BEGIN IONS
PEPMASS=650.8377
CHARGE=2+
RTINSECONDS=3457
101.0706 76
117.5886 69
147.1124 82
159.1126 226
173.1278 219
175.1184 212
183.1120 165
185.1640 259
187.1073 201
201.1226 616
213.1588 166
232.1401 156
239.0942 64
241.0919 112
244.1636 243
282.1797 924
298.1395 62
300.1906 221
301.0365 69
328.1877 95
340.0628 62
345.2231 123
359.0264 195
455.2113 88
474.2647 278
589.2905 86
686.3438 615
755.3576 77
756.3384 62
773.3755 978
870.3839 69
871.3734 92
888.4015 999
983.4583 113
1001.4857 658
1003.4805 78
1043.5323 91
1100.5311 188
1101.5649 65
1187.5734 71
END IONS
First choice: LSVLDSPDEIGR
Reliability: high
Calculated monoisotopic mass: 1299.6670 Da
Matched intensity: 82%
Cleavages seen: 10 of 11
From protein: histidine kinase (cztS, A0A0K2G7R8)
Location: 212-223
Species: Nitrospira moscoviensis
Order not fixed by the main ion series: L1-S2
Fragment matches: 175.1184 -> y1 | 232.1401 -> y2 | 345.2231 -> y3 | 474.2647 -> y4 | 589.2905 -> y5 | 686.3438 -> y6 | 773.3755 -> y7 | 888.4015 -> y8 | 1001.4857 -> y9 | 201.1226 -> b2 | 300.1906 -> b3 | 755.3576 -> y7-H2O | 870.3839 -> y8-H2O | 871.3734 -> y8-NH3 | 183.1120 -> b2-H2O | 282.1797 -> b3-H2O | 173.1278 -> a2 | 159.1126 -> int SV-CO | 185.1640 -> int VL-CO | 187.1073 -> int SV | 213.1588 -> int VL | 328.1877 -> int VLD | 455.2113 -> int PDEI

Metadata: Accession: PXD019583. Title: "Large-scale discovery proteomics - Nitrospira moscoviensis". Sample organism: Nitrospira moscoviensis. Experimental condition: run type: fraction series; strain: M-1; genome: NZ_CP011801.1; material: cells; medium: NOB mineral salts medium with nitrite; setting: membrane bioreactor, steady state; extract: soluble protein fraction, high pH reversed-phase fractionated; fraction: high pH fraction 2. Protease for the digest: trypsin. Which instrument? Q Exactive.